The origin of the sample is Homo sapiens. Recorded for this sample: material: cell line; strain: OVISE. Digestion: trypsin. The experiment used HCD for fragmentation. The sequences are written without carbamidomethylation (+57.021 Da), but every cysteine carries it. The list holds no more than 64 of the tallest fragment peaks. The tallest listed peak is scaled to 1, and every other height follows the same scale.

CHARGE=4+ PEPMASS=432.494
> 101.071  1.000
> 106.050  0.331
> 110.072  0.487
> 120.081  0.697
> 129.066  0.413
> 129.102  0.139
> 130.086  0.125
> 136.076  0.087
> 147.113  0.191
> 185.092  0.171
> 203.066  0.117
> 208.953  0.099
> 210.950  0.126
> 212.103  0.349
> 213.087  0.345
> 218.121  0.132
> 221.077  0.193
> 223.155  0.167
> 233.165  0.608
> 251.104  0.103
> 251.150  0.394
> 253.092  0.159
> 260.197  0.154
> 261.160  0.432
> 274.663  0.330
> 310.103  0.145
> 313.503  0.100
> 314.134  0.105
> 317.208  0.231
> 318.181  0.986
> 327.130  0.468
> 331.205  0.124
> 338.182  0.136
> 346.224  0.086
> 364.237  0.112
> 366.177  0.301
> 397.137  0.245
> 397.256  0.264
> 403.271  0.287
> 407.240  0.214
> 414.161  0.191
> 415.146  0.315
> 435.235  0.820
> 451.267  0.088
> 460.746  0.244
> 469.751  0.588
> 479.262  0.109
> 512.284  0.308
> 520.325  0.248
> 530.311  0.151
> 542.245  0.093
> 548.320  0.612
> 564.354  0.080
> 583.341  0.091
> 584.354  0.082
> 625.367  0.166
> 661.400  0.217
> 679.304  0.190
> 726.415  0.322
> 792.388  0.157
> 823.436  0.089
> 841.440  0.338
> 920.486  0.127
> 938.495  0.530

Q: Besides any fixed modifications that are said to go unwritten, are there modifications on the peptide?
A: The answer is no.

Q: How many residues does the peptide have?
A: The peptide is 16 residues long.

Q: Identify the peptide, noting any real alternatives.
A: GAPSIHLLPDTLDHLK
Conf.: confident, 99%

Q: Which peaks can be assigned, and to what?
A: 101.071 (a2); 110.072 (immonium H); 129.066 (b2); 129.102 (y1-18); 130.086 (y1-17); 147.113 (y1); 260.197 (y2); 313.503 (y8^3+); 314.134 (internal PDT); 338.182 (internal SIH); 364.237 (internal IHL); 366.177 (internal LDH); 397.256 (y3); 435.235 (internal PSIH); 451.267 (internal SIHL); 460.746 (y8-18^2+); 469.751 (y8^2+); 479.262 (internal LDHL); 512.284 (y4); 542.245 (internal PDTLD); 548.320 (internal PSIHL); 625.367 (y5); 661.400 (internal PSIHLL); 679.304 (internal PDTLDH); 726.415 (y6); 823.436 (y7-18); 841.440 (y7); 920.486 (y8-18); 938.495 (y8)

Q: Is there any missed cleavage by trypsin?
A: No missed sites.

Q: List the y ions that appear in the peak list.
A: y1, y2, y3, y4, y5, y6, y7 and y8.

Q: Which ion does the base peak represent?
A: The m/z 101.071 peak is a2, meaning the first 2 residues (GA), charge 1+, minus CO.

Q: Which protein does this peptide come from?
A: Collagen alpha-1(XXV) chain (COL25A1, Q9BXS0), residues 71 to 86.